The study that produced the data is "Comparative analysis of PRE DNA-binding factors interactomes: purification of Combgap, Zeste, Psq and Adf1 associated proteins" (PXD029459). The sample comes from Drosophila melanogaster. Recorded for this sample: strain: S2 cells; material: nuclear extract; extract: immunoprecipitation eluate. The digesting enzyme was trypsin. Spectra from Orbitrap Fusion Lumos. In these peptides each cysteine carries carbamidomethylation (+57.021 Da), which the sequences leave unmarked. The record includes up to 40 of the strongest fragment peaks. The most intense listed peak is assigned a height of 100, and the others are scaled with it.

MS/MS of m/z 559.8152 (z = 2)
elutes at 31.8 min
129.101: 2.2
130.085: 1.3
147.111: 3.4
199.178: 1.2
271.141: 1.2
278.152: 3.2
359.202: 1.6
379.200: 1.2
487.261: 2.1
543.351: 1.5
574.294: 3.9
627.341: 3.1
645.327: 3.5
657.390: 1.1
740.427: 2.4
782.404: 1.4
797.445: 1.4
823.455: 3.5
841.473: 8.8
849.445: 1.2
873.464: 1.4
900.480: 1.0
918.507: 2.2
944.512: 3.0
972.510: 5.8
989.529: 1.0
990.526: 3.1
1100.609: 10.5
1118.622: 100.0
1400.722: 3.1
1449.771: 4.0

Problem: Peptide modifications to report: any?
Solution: No modification to report.

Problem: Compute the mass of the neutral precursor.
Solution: 1117.616 Da, obtained as 2 × (m/z − 1.00728).

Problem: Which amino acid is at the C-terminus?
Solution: That is lysine (K).

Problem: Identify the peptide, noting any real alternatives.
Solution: LRVEELTMK
Confidence in the match: 99%

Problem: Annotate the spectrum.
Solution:
147.111 → y1 +K
278.152 → y2 +M
379.200 → y3 +T
849.445 → y7
627.341 → b5
740.427 → b6 +L
841.473 → b7 +T
972.510 → b8 +M
129.101 → y1-18
130.085 → y1-17
823.455 → b7-18
944.512 → a8
1118.622 → p

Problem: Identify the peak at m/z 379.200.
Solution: The annotation at m/z 379.200 is y3, which stands for the last 3 residues (TMK), charge 1+.

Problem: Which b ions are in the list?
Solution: b5, b6, b7 and b8.

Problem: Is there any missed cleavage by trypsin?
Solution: Count: 1. Location: after R2.

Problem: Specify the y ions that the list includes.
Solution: y1, y2, y3 and y7.